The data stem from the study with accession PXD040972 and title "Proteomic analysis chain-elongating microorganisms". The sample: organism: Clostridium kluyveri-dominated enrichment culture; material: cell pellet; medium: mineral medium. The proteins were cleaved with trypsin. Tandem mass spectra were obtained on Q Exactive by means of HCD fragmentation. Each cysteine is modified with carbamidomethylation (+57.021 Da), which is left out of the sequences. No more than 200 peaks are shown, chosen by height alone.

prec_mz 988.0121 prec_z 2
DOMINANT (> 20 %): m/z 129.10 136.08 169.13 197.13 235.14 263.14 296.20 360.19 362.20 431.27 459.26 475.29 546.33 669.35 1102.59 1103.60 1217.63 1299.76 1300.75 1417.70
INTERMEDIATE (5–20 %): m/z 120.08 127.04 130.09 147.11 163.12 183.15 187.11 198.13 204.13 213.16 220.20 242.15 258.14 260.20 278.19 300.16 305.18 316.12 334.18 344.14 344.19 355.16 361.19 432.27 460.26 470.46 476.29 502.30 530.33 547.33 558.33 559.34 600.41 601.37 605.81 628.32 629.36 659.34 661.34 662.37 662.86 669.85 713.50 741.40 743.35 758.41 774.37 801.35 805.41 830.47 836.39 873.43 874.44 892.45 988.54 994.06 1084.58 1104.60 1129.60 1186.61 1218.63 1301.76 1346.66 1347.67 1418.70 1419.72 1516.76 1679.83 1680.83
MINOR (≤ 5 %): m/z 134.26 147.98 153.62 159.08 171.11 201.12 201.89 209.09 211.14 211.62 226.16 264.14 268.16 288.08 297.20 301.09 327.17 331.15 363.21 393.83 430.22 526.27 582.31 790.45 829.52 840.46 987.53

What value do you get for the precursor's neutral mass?
Taking the proton mass 1.00728 off the m/z and then multiplying by 2 gives 1974.010 Da.

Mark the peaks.
m/z 129.10: y1-18
m/z 130.09: y1-17
m/z 136.08: immonium Y
m/z 147.11: y1
m/z 159.08: int GT
m/z 169.13: a2
m/z 171.11: int VA
m/z 183.15: int PI-28
m/z 187.11: y2-17
m/z 197.13: b2
m/z 198.13: b2 13C
m/z 201.12: int IS
m/z 204.13: y2
m/z 211.14: int PI
m/z 235.14: int VY-28
m/z 242.15: int ALG
m/z 263.14: int VY
m/z 264.14: int VY 13C
m/z 278.19: b3-18
m/z 296.20: b3
m/z 297.20: b3 13C
m/z 300.16: int VAE
m/z 305.18: y3
m/z 316.12: int AED
m/z 334.18: int YVA
m/z 344.19: y4-18
m/z 360.19: int PVY
m/z 361.19: int PVY 13C
m/z 362.20: y4
m/z 363.21: y4 13C
m/z 431.27: a4
m/z 432.27: a4 13C
m/z 459.26: b4
m/z 460.26: b4 13C
m/z 475.29: y5
m/z 476.29: y5 13C
m/z 546.33: y6
m/z 547.33: y6 13C
m/z 558.33: b5
m/z 559.34: b5 13C
m/z 601.37: a6
m/z 628.32: int PISCVA
m/z 629.36: b6
m/z 659.34: int PVYVAE
m/z 758.41: b7
m/z 873.43: b8
m/z 874.44: b8 13C
m/z 892.45: y9
m/z 1084.58: y11-18
m/z 1102.59: y11
m/z 1103.60: y11 13C
m/z 1217.63: y12
m/z 1218.63: y12 13C
m/z 1346.66: y13
m/z 1347.67: y13 13C
m/z 1417.70: y14
m/z 1418.70: y14 13C
m/z 1516.76: y15
m/z 1679.83: y16
m/z 1680.83: y16 13C

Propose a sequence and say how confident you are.
VPVYVAEDPISCVALGTGK
Assignment confidence: almost certain